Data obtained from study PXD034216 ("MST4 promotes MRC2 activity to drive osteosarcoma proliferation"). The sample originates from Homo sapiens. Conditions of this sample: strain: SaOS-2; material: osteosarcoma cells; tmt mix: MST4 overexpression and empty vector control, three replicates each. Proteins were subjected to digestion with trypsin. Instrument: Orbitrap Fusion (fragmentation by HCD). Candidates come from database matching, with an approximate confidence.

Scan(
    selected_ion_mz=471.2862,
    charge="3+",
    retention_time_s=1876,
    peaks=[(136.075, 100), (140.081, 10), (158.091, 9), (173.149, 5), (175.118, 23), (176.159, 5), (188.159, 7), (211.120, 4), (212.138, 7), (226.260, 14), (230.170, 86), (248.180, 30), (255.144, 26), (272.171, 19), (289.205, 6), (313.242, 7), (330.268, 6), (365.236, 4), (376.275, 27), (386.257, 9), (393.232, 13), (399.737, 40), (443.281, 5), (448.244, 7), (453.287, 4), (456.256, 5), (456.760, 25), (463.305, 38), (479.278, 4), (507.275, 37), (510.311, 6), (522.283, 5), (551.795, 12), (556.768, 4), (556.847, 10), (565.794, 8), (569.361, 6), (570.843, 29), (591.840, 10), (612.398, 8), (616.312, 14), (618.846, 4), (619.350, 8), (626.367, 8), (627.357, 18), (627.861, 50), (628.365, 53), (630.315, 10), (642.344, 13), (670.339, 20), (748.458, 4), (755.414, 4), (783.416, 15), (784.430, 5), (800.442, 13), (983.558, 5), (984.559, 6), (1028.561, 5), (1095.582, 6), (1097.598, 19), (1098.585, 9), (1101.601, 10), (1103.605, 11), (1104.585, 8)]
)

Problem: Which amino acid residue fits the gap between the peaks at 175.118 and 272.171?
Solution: Difference 97.053, in line with proline (P) (residue mass 97.053).

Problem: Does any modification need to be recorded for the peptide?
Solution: The answer is yes: a TMT 6/10/11-plex tag on the N-terminus and a TMT 6/10/11-plex tag on K5.

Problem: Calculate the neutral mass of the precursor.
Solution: 1410.837 Da, from (m/z − 1.00728) × 3.

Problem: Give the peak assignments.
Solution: y1 +R (175.118), y2 +P (272.171), y5++ +YLK[TMT6plex] (453.287), y6++ +N (510.311), b1 +[TMT6plex]-Y (393.232), b2 +N (507.275), b3 +Y (670.339), b4 +L (783.416), b5++ +K[TMT6plex] (570.843), y1-NH3 (158.091), y2-NH3 (255.144), y3-NH3 (612.398), a1 (365.236), a2 (479.278), a3 (642.344), NYLK[TMT6plex] internal (748.458), Y immonium (136.075), cleaved tag (230.170)

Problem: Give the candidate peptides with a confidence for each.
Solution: [TMT6plex]-YNYLK[TMT6plex]PR, probability 0.99

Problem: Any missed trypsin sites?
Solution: Missed sites: 0.

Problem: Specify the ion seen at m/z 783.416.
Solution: For m/z 783.416, the assignment is b4: the first 4 residues (YNYL), charge 1+.